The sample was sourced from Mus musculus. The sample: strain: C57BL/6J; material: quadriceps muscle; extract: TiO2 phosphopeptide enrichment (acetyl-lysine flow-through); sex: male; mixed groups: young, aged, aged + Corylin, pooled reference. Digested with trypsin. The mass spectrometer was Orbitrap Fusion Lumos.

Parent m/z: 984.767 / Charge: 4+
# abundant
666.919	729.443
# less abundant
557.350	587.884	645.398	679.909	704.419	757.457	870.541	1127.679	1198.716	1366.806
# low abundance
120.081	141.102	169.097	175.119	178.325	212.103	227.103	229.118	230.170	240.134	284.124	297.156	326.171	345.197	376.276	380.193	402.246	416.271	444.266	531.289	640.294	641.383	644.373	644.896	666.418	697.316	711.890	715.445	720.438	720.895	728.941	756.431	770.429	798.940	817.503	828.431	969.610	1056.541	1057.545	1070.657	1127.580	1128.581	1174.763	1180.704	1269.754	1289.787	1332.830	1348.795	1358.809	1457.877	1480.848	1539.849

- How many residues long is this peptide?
  32 residues long.

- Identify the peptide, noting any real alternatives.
  [+229.1629]-DVLFLK[+229.1629]DC[+47.9847]VGPEVENAC[+45.9877]ANPAAGTVILLENLR (prob. 0.90)

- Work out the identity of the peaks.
  y1+ (175.119); y3+ (402.246); y4+ (531.289); y5+ (644.373); y6+ (757.457); y7+ (870.541); y8+ (969.610); y9+ (1070.657); y10+ (1127.679); y11+ (1198.716); y12+ (1269.754); y13+ (1366.806); y14+ (1480.848); y20++ (1057.545); b1+ (345.197); b2+ (444.266); b3+ (557.350); b4+ (704.419); b5+ (817.503); b6+ (1174.763); b6++ (587.884); b7+ (1289.787); b7++ (645.398); b8++ (720.895); b9+ (1539.849); b9++ (770.429); b10++ (798.940); y11-H2O+ (1180.704); y13-H2O+ (1348.795); b8-H2O++ (711.890); a2+ (416.271); int PA-CO (141.102); int PA (169.097); int NP (212.103); int PE (227.103); int EV (229.118); int PAA (240.134); int GPE (284.124); int PAAG (297.156); int PEV (326.171); int PEVENA (640.294); immonium F (120.081); cleaved tag (230.170)

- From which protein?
  Phosphoglycerate kinase 1 (Pgk1, P09411), residues 92 to 123.

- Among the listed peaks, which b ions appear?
  b1, b2, b3, b4, b5, b6, b7, b8, b9 and b10.

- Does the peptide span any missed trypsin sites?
  missed=1; after K6.